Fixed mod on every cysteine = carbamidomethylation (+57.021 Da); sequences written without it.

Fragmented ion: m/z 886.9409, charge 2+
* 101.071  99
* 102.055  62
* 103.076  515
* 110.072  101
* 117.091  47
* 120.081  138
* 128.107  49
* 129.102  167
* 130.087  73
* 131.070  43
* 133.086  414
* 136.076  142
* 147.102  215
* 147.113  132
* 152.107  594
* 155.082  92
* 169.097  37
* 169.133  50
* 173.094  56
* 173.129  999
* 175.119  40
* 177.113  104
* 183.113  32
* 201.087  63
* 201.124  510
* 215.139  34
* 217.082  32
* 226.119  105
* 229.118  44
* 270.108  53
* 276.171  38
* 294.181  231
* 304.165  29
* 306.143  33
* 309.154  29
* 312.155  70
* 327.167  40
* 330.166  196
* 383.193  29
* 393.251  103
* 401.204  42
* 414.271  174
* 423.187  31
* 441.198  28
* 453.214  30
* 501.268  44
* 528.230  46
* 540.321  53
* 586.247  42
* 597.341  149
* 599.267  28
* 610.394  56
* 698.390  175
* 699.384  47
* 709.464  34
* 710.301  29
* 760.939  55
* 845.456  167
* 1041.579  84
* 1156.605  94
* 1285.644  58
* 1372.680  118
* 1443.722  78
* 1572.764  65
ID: TVEASEDK[+68.0262]FTGFVFK - secure
Mods: crotonylation on K8
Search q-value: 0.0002
Protein: Peptide chain release factor 3 (prfC, P0A7I6)
Location: 288-302
Organism: Escherichia coli
Order taken from the database: T1-V2
Fragment ions:
* 101.071  99 unknown
* 102.055  62 Imm-E
* 103.076  515 unknown
* 110.072  101 unknown
* 117.091  47 unknown
* 120.081  138 Imm-F
* 128.107  49 unknown
* 129.102  167 y1-H2O
* 130.087  73 y1-NH3
* 131.070  43 unknown
* 133.086  414 unknown
* 136.076  142 unknown
* 147.102  215 unknown
* 147.113  132 y1
* 152.107  594 unknown
* 155.082  92 unknown
* 169.097  37 unknown
* 169.133  50 unknown
* 173.094  56 int. EA-CO
* 173.129  999 a2
* 175.119  40 unknown
* 177.113  104 unknown
* 183.113  32 b2-H2O
* 201.087  63 int. EA
* 201.124  510 b2
* 215.139  34 unknown
* 217.082  32 int. SE
* 226.119  105 unknown
* 229.118  44 int. VE
* 270.108  53 unknown
* 276.171  38 y2-H2O
* 294.181  231 y2
* 304.165  29 int. GFV
* 306.143  33 int. FTG
* 309.154  29 unknown
* 312.155  70 b3-H2O
* 327.167  40 unknown
* 330.166  196 b3
* 383.193  29 b4-H2O
* 393.251  103 y3
* 401.204  42 b4
* 414.271  174 unknown
* 423.187  31 int. EDK[+68.0262]-H2O
* 441.198  28 int. EDK[+68.0262]
* 453.214  30 int. FTGF
* 501.268  44 unknown
* 528.230  46 int. SEDK[+68.0262]
* 540.321  53 y4
* 586.247  42 unknown
* 597.341  149 y5
* 599.267  28 b6-H2O
* 610.394  56 unknown
* 698.390  175 y6
* 699.384  47 unknown
* 709.464  34 unknown
* 710.301  29 unknown
* 760.939  55 unknown
* 845.456  167 y7
* 1041.579  84 y8
* 1156.605  94 y9
* 1285.644  58 y10
* 1372.680  118 y11
* 1443.722  78 y12
* 1572.764  65 y13

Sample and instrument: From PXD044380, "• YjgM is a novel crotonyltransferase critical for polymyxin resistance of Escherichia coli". The sample was prepared from Escherichia coli. The sample was digested using trypsin. Mass spectrometer Q Exactive, fragmentation HCD.